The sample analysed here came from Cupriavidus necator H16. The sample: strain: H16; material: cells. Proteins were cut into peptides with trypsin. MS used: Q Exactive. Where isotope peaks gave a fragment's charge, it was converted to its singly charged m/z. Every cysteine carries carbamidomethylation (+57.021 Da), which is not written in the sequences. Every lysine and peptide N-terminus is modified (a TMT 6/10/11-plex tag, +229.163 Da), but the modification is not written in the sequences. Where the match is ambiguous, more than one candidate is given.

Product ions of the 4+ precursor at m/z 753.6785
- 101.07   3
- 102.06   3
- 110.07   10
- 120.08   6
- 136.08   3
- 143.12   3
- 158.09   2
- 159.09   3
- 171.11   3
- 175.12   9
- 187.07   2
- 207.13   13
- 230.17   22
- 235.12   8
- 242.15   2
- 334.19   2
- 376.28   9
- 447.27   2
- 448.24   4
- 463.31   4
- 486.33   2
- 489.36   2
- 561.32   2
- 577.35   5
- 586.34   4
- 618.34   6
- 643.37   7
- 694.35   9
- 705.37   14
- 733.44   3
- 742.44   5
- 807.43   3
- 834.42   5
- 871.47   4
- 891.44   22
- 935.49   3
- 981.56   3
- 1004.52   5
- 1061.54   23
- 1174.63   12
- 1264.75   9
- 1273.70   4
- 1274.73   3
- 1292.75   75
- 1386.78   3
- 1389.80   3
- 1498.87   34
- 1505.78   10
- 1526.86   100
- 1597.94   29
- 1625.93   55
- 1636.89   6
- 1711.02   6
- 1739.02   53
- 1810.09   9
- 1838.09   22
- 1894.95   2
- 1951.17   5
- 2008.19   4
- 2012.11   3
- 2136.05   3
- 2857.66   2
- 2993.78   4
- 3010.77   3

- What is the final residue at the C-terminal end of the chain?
  Arginine, symbol R.

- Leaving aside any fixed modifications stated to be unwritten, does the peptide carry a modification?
  None.

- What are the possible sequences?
  #1 MFGELQKPHVLVLGLGESGLAMAR | 99%

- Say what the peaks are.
  101.07 -> Imm-Q, 102.06 -> Imm-E, 110.07 -> Imm-H, 120.08 -> Imm-F, 143.12 -> int. LG-CO, 158.09 -> y1-NH3, 171.11 -> int. LG, 175.12 -> y1, 187.07 -> int. GE, 207.13 -> int. PH-CO, 230.17 -> cleaved tag, 235.12 -> int. PH, 242.15 -> int. LQ, 334.19 -> int. PHV, 447.27 -> int. PHVL, 448.24 -> y4, 486.33 -> int. QK, 561.32 -> y5, 618.34 -> y6, 694.35 -> b4, 705.37 -> y7, 807.43 -> b5, 834.42 -> y8, 891.44 -> y9, 935.49 -> b6, 1004.52 -> y10, 1061.54 -> y11, 1174.63 -> y12, 1264.75 -> a7, 1273.70 -> y13, 1274.73 -> b7-H2O, 1292.75 -> b7, 1386.78 -> y14, 1389.80 -> b8, 1498.87 -> a9, 1526.86 -> b9, 1597.94 -> a10, 1625.93 -> b10, 1711.02 -> a11, 1739.02 -> b11, 1810.09 -> a12, 1838.09 -> b12, 1951.17 -> b13, 2008.19 -> b14

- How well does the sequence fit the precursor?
  Calculated m/z: 753.6789; error: -0.6 ppm.

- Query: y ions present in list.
  y1, y4, y5, y6, y7, y8, y9, y10, y11, y12, y13 and y14.

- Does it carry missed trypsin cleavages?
  No.